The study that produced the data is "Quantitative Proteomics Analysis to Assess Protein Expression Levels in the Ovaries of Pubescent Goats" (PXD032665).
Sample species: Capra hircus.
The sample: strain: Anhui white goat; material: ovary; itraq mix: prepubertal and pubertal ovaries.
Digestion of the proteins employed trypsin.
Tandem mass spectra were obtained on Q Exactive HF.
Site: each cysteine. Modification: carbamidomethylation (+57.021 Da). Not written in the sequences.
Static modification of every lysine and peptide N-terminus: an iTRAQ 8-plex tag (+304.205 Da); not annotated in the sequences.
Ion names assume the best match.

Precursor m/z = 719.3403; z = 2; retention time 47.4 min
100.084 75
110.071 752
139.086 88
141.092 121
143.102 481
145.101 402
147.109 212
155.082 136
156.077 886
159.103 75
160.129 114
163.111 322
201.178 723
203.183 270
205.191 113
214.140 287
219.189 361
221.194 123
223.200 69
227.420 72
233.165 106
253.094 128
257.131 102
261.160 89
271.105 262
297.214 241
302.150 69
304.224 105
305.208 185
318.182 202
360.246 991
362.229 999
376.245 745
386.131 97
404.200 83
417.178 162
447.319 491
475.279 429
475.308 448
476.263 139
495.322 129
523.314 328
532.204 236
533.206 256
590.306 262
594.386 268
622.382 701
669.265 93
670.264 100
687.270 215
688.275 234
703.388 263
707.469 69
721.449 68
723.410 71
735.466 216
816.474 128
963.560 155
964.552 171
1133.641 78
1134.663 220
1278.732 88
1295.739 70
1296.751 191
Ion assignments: [(156.077, "y1"), (271.105, "y2"), (386.131, "y3"), (533.206, "y4"), (687.270, "y6"), (376.245, "b1"), (523.314, "b2"), (253.094, "y2-H2O"), (669.265, "y6-H2O"), (495.322, "a2"), (302.150, "int(PGF)"), (417.178, "int(PGFD)"), (532.204, "int(PGFDD)"), (110.071, "imm(H)")]
Best hit: AFPMPGFDDH
Est. probability: 99%
Intensity explained: 27%; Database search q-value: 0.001; Protein: Serine hydroxymethyltransferase (SHMT2, A0A452DPN1); Species: Capra hircus; Residues the ladder does not order: P3-M4, P5-G6